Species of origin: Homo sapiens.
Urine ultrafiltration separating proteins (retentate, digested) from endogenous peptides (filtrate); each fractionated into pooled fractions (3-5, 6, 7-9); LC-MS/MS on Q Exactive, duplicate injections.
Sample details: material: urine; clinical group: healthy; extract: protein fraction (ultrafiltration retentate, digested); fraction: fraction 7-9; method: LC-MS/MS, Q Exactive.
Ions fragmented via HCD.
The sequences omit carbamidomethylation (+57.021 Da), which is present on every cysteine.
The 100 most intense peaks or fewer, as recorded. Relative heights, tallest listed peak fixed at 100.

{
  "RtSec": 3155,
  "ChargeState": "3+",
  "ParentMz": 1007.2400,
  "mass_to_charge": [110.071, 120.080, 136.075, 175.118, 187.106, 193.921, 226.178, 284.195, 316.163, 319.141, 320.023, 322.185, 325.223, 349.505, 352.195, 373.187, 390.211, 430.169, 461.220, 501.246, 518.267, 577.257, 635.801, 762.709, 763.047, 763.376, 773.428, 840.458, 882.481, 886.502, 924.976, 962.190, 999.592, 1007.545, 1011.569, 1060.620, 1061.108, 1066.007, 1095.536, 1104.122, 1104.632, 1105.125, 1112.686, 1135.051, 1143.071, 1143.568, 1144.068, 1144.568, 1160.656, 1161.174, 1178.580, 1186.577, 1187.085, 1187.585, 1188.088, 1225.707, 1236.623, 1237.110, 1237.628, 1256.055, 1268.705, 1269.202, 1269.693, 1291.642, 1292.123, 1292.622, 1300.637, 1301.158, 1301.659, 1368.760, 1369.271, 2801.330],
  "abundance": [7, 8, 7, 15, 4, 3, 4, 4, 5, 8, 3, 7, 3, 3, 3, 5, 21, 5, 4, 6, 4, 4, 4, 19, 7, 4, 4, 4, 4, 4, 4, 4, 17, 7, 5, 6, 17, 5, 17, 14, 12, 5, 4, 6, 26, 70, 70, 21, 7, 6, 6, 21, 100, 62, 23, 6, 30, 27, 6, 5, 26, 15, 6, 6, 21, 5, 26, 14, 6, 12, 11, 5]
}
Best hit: GIISLSEISPPRFPIYHLLLSGNLLNR
Conf.: 90%
Runners-up: -
Chemical formula: C140H227N37O37
Theoretical neutral mass: 3018.7019 Da
Error: -1.2 ppm
Intensity explained: 20%
Bond coverage: 10 of 26
Source protein: SLIT and NTRK-like protein 5 (SLITRK5, O94991)
Protein positions: 69-95
Species: Homo sapiens
Peak labels: 1268.705 is y22²⁺, 999.592 is y9, 175.118 is y1, 1269.202 is y22²⁺ iso1, 1104.122 is y19²⁺, 1104.632 is y19²⁺ iso1, 1368.760 is y24²⁺, 1369.271 is y24²⁺ iso1, 120.080 is imm F, 1160.656 is y20²⁺, 110.071 is imm H, 136.075 is imm Y, 1060.620 is y18²⁺, 1269.693 is y22²⁺ iso2, 1105.125 is y19²⁺ iso2, 1112.686 is y10, 773.428 is y7, 882.481 is b9-H2O, 886.502 is y8, 284.195 is b3